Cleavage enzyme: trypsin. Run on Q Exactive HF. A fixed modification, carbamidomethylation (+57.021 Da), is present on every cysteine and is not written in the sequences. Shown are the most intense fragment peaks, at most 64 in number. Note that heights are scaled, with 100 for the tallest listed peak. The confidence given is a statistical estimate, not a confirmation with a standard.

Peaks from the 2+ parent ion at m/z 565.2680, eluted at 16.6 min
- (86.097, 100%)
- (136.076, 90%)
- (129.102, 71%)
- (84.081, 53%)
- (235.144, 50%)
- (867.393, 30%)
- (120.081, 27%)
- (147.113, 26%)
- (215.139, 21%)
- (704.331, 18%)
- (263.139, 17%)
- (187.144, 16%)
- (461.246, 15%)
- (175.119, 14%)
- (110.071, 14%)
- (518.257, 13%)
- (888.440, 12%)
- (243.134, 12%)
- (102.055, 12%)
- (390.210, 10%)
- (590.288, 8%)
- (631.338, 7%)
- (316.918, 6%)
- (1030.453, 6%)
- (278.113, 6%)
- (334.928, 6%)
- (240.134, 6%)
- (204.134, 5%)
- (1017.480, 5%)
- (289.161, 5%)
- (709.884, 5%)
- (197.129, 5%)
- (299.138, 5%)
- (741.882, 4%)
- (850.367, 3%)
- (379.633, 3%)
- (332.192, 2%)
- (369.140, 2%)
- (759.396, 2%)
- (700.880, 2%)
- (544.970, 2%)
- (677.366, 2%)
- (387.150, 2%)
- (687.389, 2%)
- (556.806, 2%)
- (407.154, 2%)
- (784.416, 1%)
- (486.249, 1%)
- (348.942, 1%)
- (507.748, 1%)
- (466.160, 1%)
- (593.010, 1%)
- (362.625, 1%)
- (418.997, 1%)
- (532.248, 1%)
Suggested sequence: VYYNEATGGR
Match probability: 0.99
Mods: none | Chemical formula: C49H72N14O17 | Precursor error: +1.3 ppm | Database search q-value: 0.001 | Measured neutral mass: 1128.521 Da | Specificity: one end was not made by the enzyme
Fragment ions: 102.06 = imm(E), 136.08 = imm(Y), 175.12 = y1, 235.14 = a2, 263.14 = b2, 289.16 = y3, 390.21 = y4, 407.15 = internal-YNE, 461.25 = y5, 590.29 = y6, 704.33 = y7, 850.37 = y8-NH3, 867.39 = y8, 1030.45 = y9